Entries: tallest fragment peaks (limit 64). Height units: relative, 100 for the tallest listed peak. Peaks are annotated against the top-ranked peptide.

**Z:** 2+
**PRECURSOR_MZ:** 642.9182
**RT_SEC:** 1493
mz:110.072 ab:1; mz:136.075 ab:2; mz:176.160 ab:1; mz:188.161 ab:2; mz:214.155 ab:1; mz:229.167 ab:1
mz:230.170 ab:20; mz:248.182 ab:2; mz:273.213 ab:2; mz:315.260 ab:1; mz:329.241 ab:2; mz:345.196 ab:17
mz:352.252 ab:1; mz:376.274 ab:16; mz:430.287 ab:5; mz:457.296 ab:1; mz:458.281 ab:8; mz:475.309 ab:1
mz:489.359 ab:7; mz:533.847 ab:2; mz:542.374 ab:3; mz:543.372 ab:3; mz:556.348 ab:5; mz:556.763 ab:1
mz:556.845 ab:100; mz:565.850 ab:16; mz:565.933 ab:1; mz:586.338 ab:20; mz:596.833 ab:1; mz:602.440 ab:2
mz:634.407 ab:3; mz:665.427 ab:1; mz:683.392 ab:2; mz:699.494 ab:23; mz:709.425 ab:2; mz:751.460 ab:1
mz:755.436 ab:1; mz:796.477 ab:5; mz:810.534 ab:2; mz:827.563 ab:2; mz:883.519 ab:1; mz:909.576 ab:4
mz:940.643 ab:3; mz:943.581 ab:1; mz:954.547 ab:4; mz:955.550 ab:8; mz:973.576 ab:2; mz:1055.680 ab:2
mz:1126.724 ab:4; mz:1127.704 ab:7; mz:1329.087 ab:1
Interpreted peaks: 376.274 = y1 | 489.359 = y2 | 602.440 = y3 | 699.494 = y4 | 827.563 = y5 | 940.643 = y6 | 345.196 = b1 | 458.281 = b2 | 586.338 = b3 | 683.392 = b4 | 796.477 = b5 | 810.534 = y5-NH3 | 430.287 = a2 | 634.407 = prec-NH3^2 | 230.170 = intact tag
Plausible peptides: {"[TMT6plex]-DIQPLIK[TMT6plex]": 0.99}
Chemical formula: C54[13C]8H107N11[15N]2O15
Monoisotopic mass: 1283.8219 Da
Precursor mass error: -0.0 ppm
Explained intensity: 41%
Protein: Transcription initiation factor TFIID subunit 2 (TAF2, Q5ZIT8)
Location: 504-510
Species: Gallus gallus
Precursor neutral mass: 1283.822 Da

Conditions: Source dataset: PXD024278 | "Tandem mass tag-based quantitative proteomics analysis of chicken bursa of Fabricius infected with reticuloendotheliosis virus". The sample was sourced from Gallus gallus. The study examines how reticuloendotheliosis virus infection changes the proteome of the chicken bursa of Fabricius over time. Uninfected control chickens were compared with chickens 7, 14, 21 and 28 days after intraperitoneal infection, three chickens per group, using TMT labelling with all groups pooled in each multiplexed set. The sample: strain: specific-pathogen-free chicken; material: bursa of Fabricius; fraction: 5. Enzyme used for proteolysis: trypsin. Recorded with HCD fragmentation (instrument: Q Exactive Plus).